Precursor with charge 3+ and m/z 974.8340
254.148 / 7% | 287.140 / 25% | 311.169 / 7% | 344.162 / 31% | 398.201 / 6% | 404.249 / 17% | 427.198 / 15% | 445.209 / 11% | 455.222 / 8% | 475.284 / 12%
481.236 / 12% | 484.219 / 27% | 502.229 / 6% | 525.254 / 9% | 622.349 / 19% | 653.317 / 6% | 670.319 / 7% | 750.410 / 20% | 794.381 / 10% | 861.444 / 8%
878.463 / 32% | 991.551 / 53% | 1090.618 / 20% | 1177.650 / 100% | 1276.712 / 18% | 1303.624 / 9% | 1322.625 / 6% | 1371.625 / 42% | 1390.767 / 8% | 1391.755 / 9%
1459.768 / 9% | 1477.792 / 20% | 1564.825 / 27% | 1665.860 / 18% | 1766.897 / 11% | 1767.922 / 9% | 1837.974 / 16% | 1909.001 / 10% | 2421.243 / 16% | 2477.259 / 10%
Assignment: (ac)-MLGTGPAAATTAATTSSNVSVLQQFASGLK [high]
Modifications: acetylation on the N-terminus
Formula: C125H208N34O44S
Bond coverage: 19 of 29
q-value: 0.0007
Protein's organism: Homo sapiens
Precursor neutral mass: 2921.480 Da
Fragment annotation:
254.148 / 7% <?> | 287.140 / 25% <b2> | 311.169 / 7% <int PAAA> | 344.162 / 31% <b3> | 398.201 / 6% <?> | 404.249 / 17% <y4> | 427.198 / 15% <b4-H2O> | 445.209 / 11% <b4> | 455.222 / 8% <?> | 475.284 / 12% <y5>
481.236 / 12% <?> | 484.219 / 27% <b5-H2O> | 502.229 / 6% <b5> | 525.254 / 9% <?> | 622.349 / 19% <y6> | 653.317 / 6% <?> | 670.319 / 7% <b7> | 750.410 / 20% <y7> | 794.381 / 10% <b9-H2O> | 861.444 / 8% <y8-NH3>
878.463 / 32% <y8> | 991.551 / 53% <y9> | 1090.618 / 20% <y10> | 1177.650 / 100% <y11> | 1276.712 / 18% <y12> | 1303.624 / 9% <?> | 1322.625 / 6% <?> | 1371.625 / 42% <?> | 1390.767 / 8% <y13> | 1391.755 / 9% <?>
1459.768 / 9% <y14-H2O> | 1477.792 / 20% <y14> | 1564.825 / 27% <y15> | 1665.860 / 18% <y16> | 1766.897 / 11% <?> | 1767.922 / 9% <?> | 1837.974 / 16% <?> | 1909.001 / 10% <y19> | 2421.243 / 16% <y25> | 2477.259 / 10% <?>

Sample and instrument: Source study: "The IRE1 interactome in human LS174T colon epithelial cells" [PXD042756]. Sampled organism(s): Homo sapiens. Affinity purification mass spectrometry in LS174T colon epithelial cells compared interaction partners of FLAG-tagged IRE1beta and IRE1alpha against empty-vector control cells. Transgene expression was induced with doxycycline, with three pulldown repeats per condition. The sample: strain: LS174T; material: colon epithelial cell line. Protein digestion was performed with trypsin. Tandem mass spectra were obtained on Q Exactive. Where isotope peaks gave a fragment's charge, it was converted to its singly charged m/z.